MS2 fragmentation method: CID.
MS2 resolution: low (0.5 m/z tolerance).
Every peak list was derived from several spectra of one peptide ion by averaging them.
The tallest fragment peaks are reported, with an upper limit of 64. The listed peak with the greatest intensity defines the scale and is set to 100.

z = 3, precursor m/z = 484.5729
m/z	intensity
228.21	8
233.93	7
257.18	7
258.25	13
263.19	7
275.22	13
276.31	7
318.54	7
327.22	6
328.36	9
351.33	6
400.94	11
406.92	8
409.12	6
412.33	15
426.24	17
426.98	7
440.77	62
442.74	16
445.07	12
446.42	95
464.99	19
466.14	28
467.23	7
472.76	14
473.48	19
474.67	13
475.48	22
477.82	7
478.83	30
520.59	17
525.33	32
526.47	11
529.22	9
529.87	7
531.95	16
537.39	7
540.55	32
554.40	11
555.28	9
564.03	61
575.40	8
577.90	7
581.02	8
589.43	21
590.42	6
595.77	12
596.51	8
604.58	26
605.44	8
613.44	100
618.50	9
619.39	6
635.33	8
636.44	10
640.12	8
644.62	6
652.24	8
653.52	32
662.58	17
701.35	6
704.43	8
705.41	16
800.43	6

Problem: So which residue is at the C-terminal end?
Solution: Residue: lysine (K).

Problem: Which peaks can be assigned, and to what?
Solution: b2 (228.21) | y2-H2O (257.18) | y2 (275.22) | b6-H3PO4²⁺ (351.33) | y6²⁺ (400.94) | y3 (412.33) | b4-H3PO4 (426.24) | y7²⁺ (464.99) | precursor-H2O³⁺ (478.83) | y4 (525.33) | y4 iso1 (526.47) | y8²⁺ (529.22) | b9-H3PO4²⁺ (540.55) | b5-H3PO4 (554.40) | y9-H3PO4²⁺ (564.03) | b9²⁺ (589.43) | b5 (652.24) | y5 or b10²⁺ (653.52) | y10²⁺ (662.58) | b6-H3PO4 (701.35) | y6 (800.43)

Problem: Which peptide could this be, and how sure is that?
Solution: KVS[+79.9663]EQFQLHQK
Assignment confidence: 0.99

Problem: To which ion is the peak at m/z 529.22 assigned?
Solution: The signal at m/z 529.22 corresponds to y8²⁺, namely the last 8 residues (EQFQLHQK), charge 2+.

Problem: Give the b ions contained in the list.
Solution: b2, b5 and b9.

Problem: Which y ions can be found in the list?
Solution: y2, y3, y4, y6, y7, y8 and y10.